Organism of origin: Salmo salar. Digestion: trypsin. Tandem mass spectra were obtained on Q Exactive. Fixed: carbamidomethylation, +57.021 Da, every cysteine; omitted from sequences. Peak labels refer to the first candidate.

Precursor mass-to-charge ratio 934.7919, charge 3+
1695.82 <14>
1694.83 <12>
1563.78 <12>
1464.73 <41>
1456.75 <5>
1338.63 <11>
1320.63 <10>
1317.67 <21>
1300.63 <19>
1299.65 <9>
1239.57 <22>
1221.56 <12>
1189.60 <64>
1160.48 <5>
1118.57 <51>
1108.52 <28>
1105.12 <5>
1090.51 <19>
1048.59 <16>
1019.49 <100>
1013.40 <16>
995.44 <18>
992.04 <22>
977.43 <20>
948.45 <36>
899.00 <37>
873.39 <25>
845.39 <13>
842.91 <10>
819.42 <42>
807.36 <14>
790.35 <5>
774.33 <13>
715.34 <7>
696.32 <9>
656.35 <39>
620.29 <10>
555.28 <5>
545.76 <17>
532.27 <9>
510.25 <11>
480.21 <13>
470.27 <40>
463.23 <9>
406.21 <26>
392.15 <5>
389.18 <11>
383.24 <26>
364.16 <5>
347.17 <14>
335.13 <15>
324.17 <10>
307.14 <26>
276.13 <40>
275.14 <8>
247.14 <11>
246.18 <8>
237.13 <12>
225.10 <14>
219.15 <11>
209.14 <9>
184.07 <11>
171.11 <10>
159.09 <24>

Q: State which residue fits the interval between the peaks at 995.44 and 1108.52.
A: Spacing 113.08 -> leucine or isoleucine (L/I), residue mass 113.08.

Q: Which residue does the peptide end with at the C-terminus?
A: Lysine [K].

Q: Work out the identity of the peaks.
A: 246.18 y2 +VK; 383.24 y3 +H; 470.27 y4 +S; 656.35 y5 +W; 819.42 y6 +Y; 948.45 y7 +E; 1019.49 y8 +A; 510.25 y8++; 1118.57 y9 +V; 1189.60 y10 +A; 1317.67 y11 +Q; 1464.73 y12 +F; 1563.78 y13 +V; 1694.83 y14 +M; 807.36 b9; 995.44 b11 +ST; 1108.52 b12 +I; 1239.57 b13 +M; 1338.63 b14 +V; 1299.65 y11-H2O; 1300.63 y11-NH3; 977.43 b11-H2O; 1090.51 b12-H2O; 1221.56 b13-H2O; 1320.63 b14-H2O; 171.11 internal AV; 209.14 internal HV-CO; 219.15 internal VF-CO; 225.10 internal SH; 237.13 internal HV; 247.14 internal VF; 276.13 internal FQ; 324.17 internal SHV; 335.13 internal GGGY; 347.17 internal FQA; 159.09 W immonium

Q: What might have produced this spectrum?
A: {"VGGGYGSTQSTIMVFQAVAEYWSHVK": "near certain, 99%"}

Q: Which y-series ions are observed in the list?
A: y2, y3, y4, y5, y6, y7, y8, y9, y10, y11, y12, y13 and y14.

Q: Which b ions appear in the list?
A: b9, b11, b12, b13 and b14.

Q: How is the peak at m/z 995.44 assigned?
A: The m/z 995.44 peak is b11, meaning the first 11 residues (VGGGYGSTQST), charge 1+.

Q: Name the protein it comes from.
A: Complement C3 (LOC106595495, A0A1S3QRL5), residues 1261 to 1286 (other genes whose proteins hold it: 3).